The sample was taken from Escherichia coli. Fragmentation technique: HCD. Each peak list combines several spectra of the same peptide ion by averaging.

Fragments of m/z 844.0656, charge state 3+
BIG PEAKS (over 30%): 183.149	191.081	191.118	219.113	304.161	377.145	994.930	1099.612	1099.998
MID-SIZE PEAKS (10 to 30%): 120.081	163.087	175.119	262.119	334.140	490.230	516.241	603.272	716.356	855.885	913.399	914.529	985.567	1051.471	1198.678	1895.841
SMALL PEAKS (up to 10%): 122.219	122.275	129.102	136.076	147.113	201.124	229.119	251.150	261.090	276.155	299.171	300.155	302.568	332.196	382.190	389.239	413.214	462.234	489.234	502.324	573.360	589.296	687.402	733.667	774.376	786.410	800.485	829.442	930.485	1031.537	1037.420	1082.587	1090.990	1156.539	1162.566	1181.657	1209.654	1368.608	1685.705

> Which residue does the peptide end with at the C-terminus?
The residue is arginine (R).

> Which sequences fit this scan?
AFLPIYDFSYEMTTLLSPDER with a sodium ion in place of a proton (+21.982 Da); the site is not settled
Est. probability: 0.99

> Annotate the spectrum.
120.081 (imm F); 136.076 (imm Y); 175.119 (y1); 191.118 (a2); 201.124 (internal-LS); 219.113 (b2); 304.161 (y2); 332.196 (b3); 334.140 (internal-MTT); 489.234 (internal-PIYD); 516.241 (y4); 603.272 (y5); 716.356 (y6); 733.667 (y18 3+); 829.442 (y7); 855.885 (y14 2+); 913.399 (y15 2+); 930.485 (y8); 994.930 (y16 2+); 1031.537 (y9); 1051.471 (y17 2+); 1090.990 (y18-H2O 2+); 1099.998 (y18 2+); 1156.539 (y19 2+); 1162.566 (y10); 1368.608 (b11)